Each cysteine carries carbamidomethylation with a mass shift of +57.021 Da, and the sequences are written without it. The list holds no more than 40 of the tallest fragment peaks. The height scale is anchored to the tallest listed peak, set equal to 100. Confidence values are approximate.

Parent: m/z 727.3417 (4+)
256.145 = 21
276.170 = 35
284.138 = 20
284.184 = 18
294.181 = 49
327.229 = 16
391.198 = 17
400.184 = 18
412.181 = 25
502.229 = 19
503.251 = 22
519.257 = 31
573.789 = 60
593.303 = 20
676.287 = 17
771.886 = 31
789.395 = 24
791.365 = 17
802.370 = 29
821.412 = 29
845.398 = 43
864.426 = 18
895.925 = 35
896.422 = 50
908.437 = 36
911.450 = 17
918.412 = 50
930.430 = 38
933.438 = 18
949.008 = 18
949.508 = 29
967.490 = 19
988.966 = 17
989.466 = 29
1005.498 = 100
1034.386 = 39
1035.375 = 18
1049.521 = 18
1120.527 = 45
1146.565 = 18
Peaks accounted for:
294.18: y2 +FK
821.41: y7
908.44: y8 +S
1005.50: y9 +P
503.25: y9^2+
1120.53: y10 +D
771.89: y13^2+ +FFK
845.40: y14^2+ +M[+15.9949]
895.93: y15^2+ +T
988.97: y16^2+ +W
276.17: b2 +FK
391.20: b3 +D
519.26: b4 +Q
802.37: b7 +PGE
930.43: b8 +Q
502.23: b4-NH3
412.18: internal QPGE
896.42: y15^2+ 13C
989.47: y16^2+ 13C
Peptide call: FKDQPGEQWTM[+15.9949]FFKDPSGNNLEFK, 99%
Modified residues: oxidation on M11
Molecular formula: C133H188N32O40S
Cleavages seen: 13 of 23
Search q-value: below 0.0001
From protein: VOC domain-containing protein (Esi_0020_0105, D8LHX0)
Residues: 127-150
Species: Ectocarpus siliculosus

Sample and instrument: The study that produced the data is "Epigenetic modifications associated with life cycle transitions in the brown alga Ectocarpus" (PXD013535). The biological source of the sample is Ectocarpus siliculosus. The sample: strain: Ec32; material: histones from isolated nuclei; extract: acid-extracted histones, SDS-PAGE gel band, protease digest. enzyme=trypsin. Precursors were fragmented using HCD; instrument: Q Exactive HF-X.